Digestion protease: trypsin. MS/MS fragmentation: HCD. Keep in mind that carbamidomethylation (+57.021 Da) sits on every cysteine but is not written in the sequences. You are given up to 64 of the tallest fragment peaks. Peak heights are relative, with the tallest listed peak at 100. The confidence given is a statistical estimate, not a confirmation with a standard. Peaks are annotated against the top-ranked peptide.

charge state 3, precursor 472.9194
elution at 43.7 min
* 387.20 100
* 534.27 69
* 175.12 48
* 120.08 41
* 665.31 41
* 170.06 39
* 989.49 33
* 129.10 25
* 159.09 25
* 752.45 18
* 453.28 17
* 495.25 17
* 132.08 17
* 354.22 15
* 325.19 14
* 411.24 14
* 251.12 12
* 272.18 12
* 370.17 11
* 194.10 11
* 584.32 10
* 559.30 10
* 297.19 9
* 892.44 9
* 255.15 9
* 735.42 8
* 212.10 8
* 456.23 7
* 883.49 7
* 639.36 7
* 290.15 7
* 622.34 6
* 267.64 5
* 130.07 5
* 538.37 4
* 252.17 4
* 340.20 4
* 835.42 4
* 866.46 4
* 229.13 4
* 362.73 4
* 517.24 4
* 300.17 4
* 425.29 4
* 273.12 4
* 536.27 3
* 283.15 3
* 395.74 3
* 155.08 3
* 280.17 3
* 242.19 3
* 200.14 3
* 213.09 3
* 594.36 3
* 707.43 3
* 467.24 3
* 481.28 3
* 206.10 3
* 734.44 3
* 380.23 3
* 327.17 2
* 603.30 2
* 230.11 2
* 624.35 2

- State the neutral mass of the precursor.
  1415.736 Da; that is (m/z − 1.00728) times 3.

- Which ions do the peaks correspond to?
  immonium F	120.08
int. PG	155.08
immonium W	159.09
y1	175.12
y3²⁺	194.10
int. PGG	212.10
int. PD	213.09
int. LK	242.19
y4²⁺	267.64
a2	272.18
y2-NH3	273.12
y2	290.15
b2	300.17
int. PGGL	325.19
int. KPGG	340.20
y3-NH3	370.17
y3	387.20
b3-NH3	411.24
int. PGGLM	456.23
y9²⁺	495.25
y4-NH3	517.24
y4	534.27
y10²⁺	559.30
int. PGGLMF	603.30
b6-NH3	622.34
b6	639.36
y5	665.31
b7-H2O	734.44
b7-NH3	735.42
b7	752.45
y7	835.42
b8-NH3	866.46
b8	883.49
y8	892.44
y9	989.49

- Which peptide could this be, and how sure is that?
  WLKPGGLMFPDR - near certain, 99%

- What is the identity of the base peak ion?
  The ion y3 accounts for m/z 387.20: the last 3 residues (PDR), charge 1+.

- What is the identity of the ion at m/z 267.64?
  Peak at m/z 267.64, assigned y4²⁺: the last 4 residues (FPDR), charge 2+.

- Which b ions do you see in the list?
  b2, b6, b7 and b8.

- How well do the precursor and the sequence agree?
  We calculate m/z 472.9201, so the error is -1.4 ppm.